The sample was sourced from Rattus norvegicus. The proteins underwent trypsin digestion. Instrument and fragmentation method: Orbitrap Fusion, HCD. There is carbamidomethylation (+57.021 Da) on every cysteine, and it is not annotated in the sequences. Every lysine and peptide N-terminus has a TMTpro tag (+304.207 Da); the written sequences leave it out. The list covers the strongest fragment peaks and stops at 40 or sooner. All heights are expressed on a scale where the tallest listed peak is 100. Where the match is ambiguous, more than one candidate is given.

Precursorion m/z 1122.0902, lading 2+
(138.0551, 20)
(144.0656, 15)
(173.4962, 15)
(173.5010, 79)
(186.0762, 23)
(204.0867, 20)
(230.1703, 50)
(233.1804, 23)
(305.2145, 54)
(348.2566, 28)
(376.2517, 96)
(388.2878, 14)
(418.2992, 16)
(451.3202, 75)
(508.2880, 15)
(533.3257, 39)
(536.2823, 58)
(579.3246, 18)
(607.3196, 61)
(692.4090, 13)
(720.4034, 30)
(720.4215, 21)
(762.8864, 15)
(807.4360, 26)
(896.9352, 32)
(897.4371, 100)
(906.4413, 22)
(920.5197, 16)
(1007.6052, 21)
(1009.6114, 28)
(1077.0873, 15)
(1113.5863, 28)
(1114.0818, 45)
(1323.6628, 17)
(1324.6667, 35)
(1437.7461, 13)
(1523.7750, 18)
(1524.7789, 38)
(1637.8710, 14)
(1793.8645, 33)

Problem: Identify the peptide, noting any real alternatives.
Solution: ACALSIAESCRPGDK 0.99

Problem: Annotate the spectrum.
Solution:
305.2145 intact tag
348.2566 a1
376.2517 b1
451.3202 y1
508.2880 a2
536.2823 b2
579.3246 a3
607.3196 b3
692.4090 a4
720.4034 b4
720.4215 y4
807.4360 b5
896.9352 b14(2+)
920.5197 b6
1113.5863 parent-NH3(2+)
1114.0818 parent-NH3(2+) isotope
1323.6628 y9
1523.7750 b11

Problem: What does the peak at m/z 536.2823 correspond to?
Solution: Assignment for m/z 536.2823: b2, i.e. the first 2 residues (AC), charge 1+.

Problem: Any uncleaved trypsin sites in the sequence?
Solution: There are none.

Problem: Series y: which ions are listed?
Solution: y1, y4 and y9.